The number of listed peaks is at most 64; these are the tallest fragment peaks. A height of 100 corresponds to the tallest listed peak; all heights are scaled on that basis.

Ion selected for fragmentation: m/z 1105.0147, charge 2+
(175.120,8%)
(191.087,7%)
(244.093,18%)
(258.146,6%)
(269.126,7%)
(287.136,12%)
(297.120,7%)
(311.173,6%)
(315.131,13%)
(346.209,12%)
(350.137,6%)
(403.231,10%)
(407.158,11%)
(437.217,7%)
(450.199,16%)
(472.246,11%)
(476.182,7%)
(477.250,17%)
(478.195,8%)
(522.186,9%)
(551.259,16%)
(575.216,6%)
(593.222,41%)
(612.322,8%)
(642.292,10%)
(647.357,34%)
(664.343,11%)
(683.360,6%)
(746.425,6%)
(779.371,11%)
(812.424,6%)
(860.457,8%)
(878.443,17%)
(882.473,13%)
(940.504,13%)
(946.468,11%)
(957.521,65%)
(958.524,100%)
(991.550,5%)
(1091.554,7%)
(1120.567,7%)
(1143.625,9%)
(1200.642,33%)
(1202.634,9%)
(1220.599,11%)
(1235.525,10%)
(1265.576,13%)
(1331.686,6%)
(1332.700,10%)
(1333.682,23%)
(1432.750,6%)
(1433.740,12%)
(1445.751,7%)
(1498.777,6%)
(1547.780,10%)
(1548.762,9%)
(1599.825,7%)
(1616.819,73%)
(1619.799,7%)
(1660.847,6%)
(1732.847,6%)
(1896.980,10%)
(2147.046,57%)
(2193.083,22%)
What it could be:
1. AN[+0.9840]GAYDPSTMGSVPNVGLMAQK [95%]
PTMs: deamidation on N2; Calculated monoisotopic mass: 2208.0191 Da; Mass error: -1.9 ppm; Share of listed intensity explained: 45%; Bonds covered: 12 of 21; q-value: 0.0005; Protein: Isocitrate dehydrogenase [NADP] (icd2, A0ABY3ZAJ5); Species: Streptomyces rimosus; Order not fixed by the main ion series: A1-G3, P7-T9, S12-V13, P14-N15, G17-L18, A20-K22
Identified fragments: 244.09 [b3]; 258.15 [y2-NH3]; 287.14 [a4]; 297.12 [b4-H2O]; 311.17 [int(VPN)]; 315.13 [b4]; 346.21 [y3]; 350.14 [int(AYD)]; 407.16 [int(N[+0.9840]GAY)]; 450.20 [a5]; 477.25 [y4]; 478.20 [b5]; 575.22 [b6-H2O]; 593.22 [b6]; 612.32 [int(PNVGLM)]; 647.36 [y6]; 746.43 [y7]; 940.50 [y9-NH3]; 957.52 [y9]; 1143.63 [y11]; 1200.64 [y12]; 1331.69 [y13]; 1332.70 [y13 13C]; 1616.82 [y16]

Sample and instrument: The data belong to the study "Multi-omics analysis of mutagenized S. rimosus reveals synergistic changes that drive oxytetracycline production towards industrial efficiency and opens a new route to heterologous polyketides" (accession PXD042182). The sample comes from Streptomyces rimosus subsp. rimosus. Experimental condition: material: cells. Proteins were cut into peptides with trypsin. The measurements were made on Q Exactive HF. These are deconvoluted peaks, so an ion of higher charge, the precursor included, can appear at its 1+ m/z.